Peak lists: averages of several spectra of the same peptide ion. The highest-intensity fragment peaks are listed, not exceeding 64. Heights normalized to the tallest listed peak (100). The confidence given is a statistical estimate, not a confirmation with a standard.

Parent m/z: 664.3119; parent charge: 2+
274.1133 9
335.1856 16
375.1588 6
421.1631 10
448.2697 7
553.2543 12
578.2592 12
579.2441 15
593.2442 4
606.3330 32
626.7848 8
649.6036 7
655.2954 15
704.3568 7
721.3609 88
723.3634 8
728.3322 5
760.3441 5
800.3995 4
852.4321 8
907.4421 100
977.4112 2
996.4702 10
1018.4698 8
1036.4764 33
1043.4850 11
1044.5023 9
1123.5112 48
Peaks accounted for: 274.1133: b3-H2O+ | 335.1856: y3+ | 421.1631: b4+ | 448.2697: y4+ | 553.2543: y10-H2O++ | 606.3330: y6+ | 626.7848: y11-H2O++ | 655.2954: precursor-H2O++ | 721.3609: y7+ | 907.4421: y8+ | 1018.4698: y9-H2O+ | 1036.4764: y9+ | 1123.5112: y10+
Candidates:
1. GFSEWDTGITSK (99%)
PTMs: none
Chemical formula: C59H86N14O21
Theoretical neutral mass: 1326.6092 Da
Bond coverage: 7 of 11

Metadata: The sample analysed here came from Zea mays. The fragmentation method was CID.